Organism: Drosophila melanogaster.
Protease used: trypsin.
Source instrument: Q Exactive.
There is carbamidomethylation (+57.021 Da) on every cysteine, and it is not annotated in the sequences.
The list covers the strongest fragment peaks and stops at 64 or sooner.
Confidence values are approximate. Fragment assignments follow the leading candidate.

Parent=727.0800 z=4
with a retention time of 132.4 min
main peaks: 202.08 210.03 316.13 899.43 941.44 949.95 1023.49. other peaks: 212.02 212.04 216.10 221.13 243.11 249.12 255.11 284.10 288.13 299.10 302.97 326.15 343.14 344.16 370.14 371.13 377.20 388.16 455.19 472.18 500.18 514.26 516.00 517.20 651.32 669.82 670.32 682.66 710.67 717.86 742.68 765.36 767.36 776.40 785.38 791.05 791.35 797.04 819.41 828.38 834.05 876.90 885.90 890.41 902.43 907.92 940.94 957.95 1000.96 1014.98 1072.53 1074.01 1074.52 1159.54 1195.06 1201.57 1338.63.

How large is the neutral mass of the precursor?
2904.291 Da; that is (m/z − 1.00728) times 4.

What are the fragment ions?
377.20: y3+
514.26: y4+
651.32: y5+
765.36: y6+
902.43: y7+
1072.53: y9+
1201.57: y10+
1338.63: y11+
669.82: y11++
819.41: y14++
899.43: y15++
949.95: y16++
1023.49: y17++
682.66: y17+++
1074.01: y18++
1159.54: y20++
1195.06: y21++
797.04: y21+++
202.08: b2+
388.16: b3+
517.20: b4+
249.12: y4-NH3++
940.94: y16-H2O++
941.44: y16-NH3++
1014.98: y17-NH3++
371.13: b3-NH3+
500.18: b4-NH3+
216.10: NT internal
243.11: AGN internal
288.13: WE-CO internal
316.13: WE internal
344.16: AGNT internal
670.32: y11++ 13C
1074.52: y18++ 13C

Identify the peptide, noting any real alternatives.
SNWEAGNTFTCSVLHEGLHNHHTEK - 0.99

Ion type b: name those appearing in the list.
b2, b3 and b4.

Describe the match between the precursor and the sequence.
By calculation the m/z is 727.0822, which means an error of -3.1 ppm.

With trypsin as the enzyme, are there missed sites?
No, none.